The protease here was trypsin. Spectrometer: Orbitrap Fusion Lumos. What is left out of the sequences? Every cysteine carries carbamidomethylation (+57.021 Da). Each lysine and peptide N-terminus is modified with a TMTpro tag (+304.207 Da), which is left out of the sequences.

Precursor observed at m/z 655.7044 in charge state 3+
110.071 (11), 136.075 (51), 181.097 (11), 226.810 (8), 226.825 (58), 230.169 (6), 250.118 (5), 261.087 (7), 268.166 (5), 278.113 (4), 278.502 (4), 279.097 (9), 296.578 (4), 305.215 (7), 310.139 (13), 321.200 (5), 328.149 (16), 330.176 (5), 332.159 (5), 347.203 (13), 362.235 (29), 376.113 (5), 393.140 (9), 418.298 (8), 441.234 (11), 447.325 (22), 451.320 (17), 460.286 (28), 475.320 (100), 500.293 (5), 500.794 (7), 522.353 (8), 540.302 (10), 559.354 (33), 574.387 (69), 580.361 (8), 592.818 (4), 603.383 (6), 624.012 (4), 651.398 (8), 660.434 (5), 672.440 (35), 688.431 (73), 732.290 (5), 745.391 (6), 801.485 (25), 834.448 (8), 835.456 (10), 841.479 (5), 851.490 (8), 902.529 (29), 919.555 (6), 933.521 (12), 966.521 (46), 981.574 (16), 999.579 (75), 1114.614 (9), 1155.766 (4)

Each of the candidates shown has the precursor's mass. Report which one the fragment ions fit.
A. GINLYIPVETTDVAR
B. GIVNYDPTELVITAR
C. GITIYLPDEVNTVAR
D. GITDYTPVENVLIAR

B: GIVNYDPTELVITAR. b and y ions matched to peaks: 2 for A, 15 for B, 2 for C and 2 for D.

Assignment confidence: 99%
What each peak is:
y(3)	347.203
y(4)	460.286
y(5)	559.354
y(6)	672.440
y(7)	801.485
y(8)	902.529
y(9)	999.579
y(9)++	500.293
y(10)	1114.614
b(1)	362.235
b(2)	475.320
b(3)	574.387
b(4)	688.431
b(5)	851.490
b(6)	966.521
y(3)-NH3	330.176
y(9)-H2O	981.574
a(2)	447.325
a(4)	660.434
int NY-CO	250.118
int NY	278.113
int YD	279.097
int PTE-H2O	310.139
int PTE	328.149
int NYD	393.140
int PTEL	441.234
int PTELV	540.302
Y immonium	136.075
whole tag	305.215